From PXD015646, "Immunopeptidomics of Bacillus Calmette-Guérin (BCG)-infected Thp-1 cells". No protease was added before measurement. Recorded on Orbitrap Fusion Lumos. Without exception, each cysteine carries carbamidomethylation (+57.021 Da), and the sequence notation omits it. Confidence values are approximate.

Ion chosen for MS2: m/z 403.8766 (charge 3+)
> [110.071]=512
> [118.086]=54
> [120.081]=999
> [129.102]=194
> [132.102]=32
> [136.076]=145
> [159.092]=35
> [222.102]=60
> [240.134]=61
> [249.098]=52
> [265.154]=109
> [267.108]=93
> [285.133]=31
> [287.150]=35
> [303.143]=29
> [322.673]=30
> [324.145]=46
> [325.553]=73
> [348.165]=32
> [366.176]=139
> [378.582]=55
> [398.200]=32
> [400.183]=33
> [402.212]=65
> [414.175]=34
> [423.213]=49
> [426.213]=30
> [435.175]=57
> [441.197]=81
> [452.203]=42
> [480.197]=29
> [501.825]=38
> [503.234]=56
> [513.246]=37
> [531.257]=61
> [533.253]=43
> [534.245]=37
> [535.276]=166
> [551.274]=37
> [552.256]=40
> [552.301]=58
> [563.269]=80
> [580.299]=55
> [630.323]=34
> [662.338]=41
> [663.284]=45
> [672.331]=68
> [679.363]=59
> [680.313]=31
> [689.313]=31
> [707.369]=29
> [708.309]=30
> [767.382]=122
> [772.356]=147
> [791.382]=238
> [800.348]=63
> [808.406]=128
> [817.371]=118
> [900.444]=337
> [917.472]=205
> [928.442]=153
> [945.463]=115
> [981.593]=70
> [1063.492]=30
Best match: KQWHVEHFV, probability 99%
Calculated mass: 1208.6091 Da
Mass error: -0.9 ppm
Explained intensity: 65%
Order not fixed by the main ion series: K1-W3
What each peak is:
* 120.08 = b2-H2O++
* 110.07 = Imm-H
* 791.38 = b6-NH3
* 917.47 = a7
* 928.44 = b7-NH3
* 366.18 = int HVE
* 808.41 = b6
* 767.38 = y6
* 945.46 = b7
* 265.15 = y2
* 267.11 = int EH
* 563.27 = b4-NH3
* 402.21 = y3
* 240.13 = b2-NH3
* 531.26 = y4
* 679.36 = b5
* 552.30 = a4
* 503.23 = int HVEH
* 580.30 = b4
* 118.09 = y1
* 249.10 = int EH-H2O
* 423.21 = int WHV
* 324.15 = int WH
* 452.20 = int QWH
* 662.34 = b5-NH3
* 552.26 = int WHVE
* 551.27 = int QWHV
* 513.25 = y4-H2O
* 159.09 = Imm-W
* 414.18 = int EHF
* 630.32 = y5
* 348.17 = int HVE-H2O
* 398.20 = prec-NH3+++
* 285.13 = int HF
* 426.21 = b3-NH3